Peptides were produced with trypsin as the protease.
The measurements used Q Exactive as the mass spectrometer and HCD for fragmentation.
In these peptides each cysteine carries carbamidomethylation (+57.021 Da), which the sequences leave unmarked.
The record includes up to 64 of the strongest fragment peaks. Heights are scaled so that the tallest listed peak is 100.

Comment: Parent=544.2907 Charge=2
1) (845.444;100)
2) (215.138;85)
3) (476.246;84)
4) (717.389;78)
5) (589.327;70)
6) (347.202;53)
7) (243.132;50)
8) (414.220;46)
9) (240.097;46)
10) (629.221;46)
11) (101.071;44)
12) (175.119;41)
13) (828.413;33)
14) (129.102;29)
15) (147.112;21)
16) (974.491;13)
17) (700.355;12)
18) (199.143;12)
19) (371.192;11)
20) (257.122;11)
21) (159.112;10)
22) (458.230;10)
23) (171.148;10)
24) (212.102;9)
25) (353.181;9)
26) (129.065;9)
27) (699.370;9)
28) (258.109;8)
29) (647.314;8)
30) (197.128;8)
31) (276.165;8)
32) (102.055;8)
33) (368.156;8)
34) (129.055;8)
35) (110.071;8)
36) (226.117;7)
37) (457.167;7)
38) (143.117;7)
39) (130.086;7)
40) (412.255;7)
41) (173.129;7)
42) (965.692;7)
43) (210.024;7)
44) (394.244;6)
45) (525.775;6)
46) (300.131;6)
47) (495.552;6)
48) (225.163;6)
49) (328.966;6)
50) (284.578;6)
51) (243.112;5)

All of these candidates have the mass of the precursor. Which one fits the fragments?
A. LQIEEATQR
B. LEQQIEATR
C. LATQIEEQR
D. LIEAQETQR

The answer is B, LEQQIEATR. Ion matches (b and y): 2 for A, 10 for B, 2 for C and 2 for D.

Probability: 99%
What each peak is: 845.444 y7 | 215.138 a2 | 476.246 y4 | 717.389 y6 | 589.327 y5 | 347.202 y3 | 243.132 b2 | 414.220 y7-18^2 | 240.097 internal EQ-18 | 101.071 imm. Q | 175.119 y1 | 828.413 y7-17 | 974.491 y8 | 700.355 y6-17 | 371.192 b3 | 257.122 internal QQ | 458.230 y4-18 | 353.181 b3-18 | 699.370 y6-18 | 258.109 internal EQ | 276.165 y2 | 102.055 imm. E